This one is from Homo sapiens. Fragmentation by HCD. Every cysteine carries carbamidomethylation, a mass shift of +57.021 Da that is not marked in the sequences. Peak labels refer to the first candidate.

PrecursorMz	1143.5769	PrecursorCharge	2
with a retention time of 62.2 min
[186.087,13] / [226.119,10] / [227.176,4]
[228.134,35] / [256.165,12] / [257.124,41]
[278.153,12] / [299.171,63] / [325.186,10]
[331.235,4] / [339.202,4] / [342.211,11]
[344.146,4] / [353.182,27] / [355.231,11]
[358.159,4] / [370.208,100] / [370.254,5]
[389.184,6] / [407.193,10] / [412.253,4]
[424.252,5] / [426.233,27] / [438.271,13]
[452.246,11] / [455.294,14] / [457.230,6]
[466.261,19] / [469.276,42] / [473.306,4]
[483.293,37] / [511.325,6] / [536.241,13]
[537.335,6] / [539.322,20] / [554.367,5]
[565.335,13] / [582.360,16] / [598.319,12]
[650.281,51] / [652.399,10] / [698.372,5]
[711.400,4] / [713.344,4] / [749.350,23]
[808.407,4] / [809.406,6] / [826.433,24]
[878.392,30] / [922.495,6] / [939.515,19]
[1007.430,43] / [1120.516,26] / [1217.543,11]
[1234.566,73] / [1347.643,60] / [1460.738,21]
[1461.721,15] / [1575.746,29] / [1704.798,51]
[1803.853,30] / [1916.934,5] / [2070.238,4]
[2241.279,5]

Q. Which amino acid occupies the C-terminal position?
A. K (lysine).

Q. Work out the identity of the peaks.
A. 186.087 is internal NA, 227.176 is internal II, 228.134 is b2+, 256.165 is internal AAL, 257.124 is internal NAA, 278.153 is y2+, 299.171 is b3+, 342.211 is a4+, 344.146 is internal VED, 353.182 is b4-NH3+, 355.231 is internal AALV, 358.159 is internal EDI, 370.208 is b4+, 389.184 is y3-H2O+, 407.193 is y3+, 455.294 is a5+, 457.230 is internal LVED, 466.261 is b5-NH3+, 483.293 is b5+, 536.241 is y4+, 554.367 is a6+, 565.335 is b6-NH3+, 582.360 is b6+, 650.281 is y5+, 711.400 is b7+, 749.350 is y6+, 809.406 is b8-NH3+, 826.433 is b8+, 878.392 is y7+, 922.495 is b9-NH3+, 939.515 is b9+, 1007.430 is y8+, 1120.516 is y9+, 1217.543 is y10-NH3+, 1234.566 is y10+, 1347.643 is y11+, 1460.738 is y12+, 1575.746 is y13+, 1704.798 is y14+, 1803.853 is y15+, 1916.934 is y16+

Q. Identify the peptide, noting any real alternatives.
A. INAALVEDIINLEEVNEEMK (prob. 98%)

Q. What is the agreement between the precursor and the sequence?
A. By calculation the m/z is 1143.5803, which means an error of -3.0 ppm.

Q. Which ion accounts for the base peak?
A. m/z 370.208 is due to b4+, that is, the first 4 residues (INAA), charge 1+.

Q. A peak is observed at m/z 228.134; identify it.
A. The peak at m/z 228.134 comes from b2+, that is, the first 2 residues (IN), charge 1+.